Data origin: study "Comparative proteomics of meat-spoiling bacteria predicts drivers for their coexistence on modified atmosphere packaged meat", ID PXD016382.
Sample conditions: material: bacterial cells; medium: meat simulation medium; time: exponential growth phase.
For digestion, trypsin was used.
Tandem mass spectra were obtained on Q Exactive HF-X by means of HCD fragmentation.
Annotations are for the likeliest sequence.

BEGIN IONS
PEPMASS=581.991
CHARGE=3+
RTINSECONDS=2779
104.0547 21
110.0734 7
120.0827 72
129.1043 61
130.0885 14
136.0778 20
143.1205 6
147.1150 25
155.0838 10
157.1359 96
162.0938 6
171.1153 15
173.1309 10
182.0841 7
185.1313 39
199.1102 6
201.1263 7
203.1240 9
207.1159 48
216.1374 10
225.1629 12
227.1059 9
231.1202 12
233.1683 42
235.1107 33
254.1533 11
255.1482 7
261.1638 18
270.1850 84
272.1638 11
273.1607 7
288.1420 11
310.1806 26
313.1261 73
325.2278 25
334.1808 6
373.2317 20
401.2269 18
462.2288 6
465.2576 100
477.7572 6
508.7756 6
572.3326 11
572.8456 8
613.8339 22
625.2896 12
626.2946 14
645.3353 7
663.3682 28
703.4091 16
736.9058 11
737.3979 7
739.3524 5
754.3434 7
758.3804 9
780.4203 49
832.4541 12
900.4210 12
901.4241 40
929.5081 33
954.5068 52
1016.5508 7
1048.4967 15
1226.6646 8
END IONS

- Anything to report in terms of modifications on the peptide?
  None.

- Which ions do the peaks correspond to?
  {"y1 +K": 147.1150, "y2 +Y": 310.1806, "y6": 758.3804, "y8 +PV": 954.5068, "y8++": 477.7572, "y11 +GSK": 1226.6646, "y11++": 613.8339, "y12++ +V": 663.3682, "y13++ +F": 736.9058, "y14++ +S": 780.4203, "b2 +AL": 185.1313, "b3 +S": 272.1638, "y1-H2O": 129.1043, "y1-NH3": 130.0885, "b3-H2O": 254.1533, "b4-H2O": 401.2269, "a2": 157.1359, "int(GSK-H2O)": 255.1482, "int(GSK)": 273.1607, "int(KPV)": 325.2278, "int(SFV)": 334.1808, "int(PVGEYV)": 645.3353, "imm F": 120.0827, "imm Y": 136.0778}

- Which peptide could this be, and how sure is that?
  - ALSFVGSKPVGEYVYK | fairly high, 85%
- AISFVGSKPVGEYVYK | very low, 15%